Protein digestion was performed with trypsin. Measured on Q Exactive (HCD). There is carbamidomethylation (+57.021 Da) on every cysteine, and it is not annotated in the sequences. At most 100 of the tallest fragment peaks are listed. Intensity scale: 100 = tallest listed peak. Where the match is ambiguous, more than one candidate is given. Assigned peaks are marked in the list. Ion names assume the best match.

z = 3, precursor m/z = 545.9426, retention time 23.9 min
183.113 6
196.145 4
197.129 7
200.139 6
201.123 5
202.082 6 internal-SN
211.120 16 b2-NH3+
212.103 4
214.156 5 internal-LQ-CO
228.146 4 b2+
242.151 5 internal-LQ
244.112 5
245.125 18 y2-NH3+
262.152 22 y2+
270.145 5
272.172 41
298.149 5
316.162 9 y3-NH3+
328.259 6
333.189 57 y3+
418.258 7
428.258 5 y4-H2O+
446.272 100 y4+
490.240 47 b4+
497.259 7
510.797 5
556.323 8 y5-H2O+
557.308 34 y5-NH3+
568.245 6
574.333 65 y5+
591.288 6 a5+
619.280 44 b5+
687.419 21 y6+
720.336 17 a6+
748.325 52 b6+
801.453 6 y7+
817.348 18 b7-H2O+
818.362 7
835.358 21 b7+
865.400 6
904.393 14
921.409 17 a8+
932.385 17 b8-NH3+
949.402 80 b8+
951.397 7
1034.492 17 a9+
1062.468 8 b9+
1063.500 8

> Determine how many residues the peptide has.
The peptide has 14 residues.

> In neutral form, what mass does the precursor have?
Using (m/z − 1.00728) × 3, the mass is 1634.806 Da.

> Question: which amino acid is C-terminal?
Arginine (R).

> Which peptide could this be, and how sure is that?
ARFDEESNLQLASR
Est. probability: 99%